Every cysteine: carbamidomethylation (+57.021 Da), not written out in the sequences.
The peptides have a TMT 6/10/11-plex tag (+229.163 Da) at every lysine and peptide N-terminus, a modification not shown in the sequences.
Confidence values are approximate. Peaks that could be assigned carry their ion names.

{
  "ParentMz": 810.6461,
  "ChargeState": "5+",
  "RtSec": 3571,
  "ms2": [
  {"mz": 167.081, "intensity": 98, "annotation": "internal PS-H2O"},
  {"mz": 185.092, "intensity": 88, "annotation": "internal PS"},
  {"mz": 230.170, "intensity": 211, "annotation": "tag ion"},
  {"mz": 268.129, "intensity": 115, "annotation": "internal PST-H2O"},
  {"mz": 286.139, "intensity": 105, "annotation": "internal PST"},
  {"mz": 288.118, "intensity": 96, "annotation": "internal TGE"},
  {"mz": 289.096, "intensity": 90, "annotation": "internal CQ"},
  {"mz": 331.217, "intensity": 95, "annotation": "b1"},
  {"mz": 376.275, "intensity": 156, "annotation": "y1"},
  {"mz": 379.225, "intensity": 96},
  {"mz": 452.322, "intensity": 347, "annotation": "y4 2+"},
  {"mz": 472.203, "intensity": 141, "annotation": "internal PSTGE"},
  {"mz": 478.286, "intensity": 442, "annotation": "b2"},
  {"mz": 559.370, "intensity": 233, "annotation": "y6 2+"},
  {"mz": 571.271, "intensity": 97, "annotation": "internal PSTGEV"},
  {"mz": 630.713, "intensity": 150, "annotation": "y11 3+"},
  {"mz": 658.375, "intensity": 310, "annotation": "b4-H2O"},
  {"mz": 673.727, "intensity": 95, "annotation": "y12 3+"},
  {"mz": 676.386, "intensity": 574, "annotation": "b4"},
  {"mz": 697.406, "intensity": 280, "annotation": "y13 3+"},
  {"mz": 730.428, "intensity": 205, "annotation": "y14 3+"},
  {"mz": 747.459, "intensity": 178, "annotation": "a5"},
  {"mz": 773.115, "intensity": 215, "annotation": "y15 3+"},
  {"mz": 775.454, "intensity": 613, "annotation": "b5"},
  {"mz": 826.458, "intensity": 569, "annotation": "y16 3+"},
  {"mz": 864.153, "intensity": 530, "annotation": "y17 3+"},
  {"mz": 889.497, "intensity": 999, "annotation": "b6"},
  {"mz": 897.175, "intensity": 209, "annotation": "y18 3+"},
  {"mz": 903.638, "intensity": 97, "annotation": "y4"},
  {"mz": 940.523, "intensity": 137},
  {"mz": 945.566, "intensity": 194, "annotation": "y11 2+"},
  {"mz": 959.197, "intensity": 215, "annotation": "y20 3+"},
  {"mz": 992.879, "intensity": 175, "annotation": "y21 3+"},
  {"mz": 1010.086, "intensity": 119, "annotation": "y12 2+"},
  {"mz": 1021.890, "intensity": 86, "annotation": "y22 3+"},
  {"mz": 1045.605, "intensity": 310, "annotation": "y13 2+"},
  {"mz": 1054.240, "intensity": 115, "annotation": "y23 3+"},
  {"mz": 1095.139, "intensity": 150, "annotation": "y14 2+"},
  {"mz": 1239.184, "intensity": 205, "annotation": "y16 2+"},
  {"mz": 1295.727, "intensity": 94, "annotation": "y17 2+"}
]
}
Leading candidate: TFPTVNPSTGEVICQVAEGNKEDVDKAVK (99%)
Modifications: only the fixed ones
Formula: C166[13C]16H298N40[15N]4O56S
Intensity explained: 97%
Bonds covered: 19 of 28
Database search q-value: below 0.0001
Protein match: Aldehyde dehydrogenase, mitochondrial (Aldh2, P47738)
Protein's organism: Mus musculus

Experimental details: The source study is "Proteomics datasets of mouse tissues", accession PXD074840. Taxonomy: Mus musculus. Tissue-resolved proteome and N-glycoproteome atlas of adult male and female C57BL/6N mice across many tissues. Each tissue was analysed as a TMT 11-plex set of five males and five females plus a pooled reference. Sample conditions: strain: C57BL/6N; sex: male and female mixed in TMT set. Protease for the digest: trypsin. Measured on Orbitrap Exploris 240 (HCD).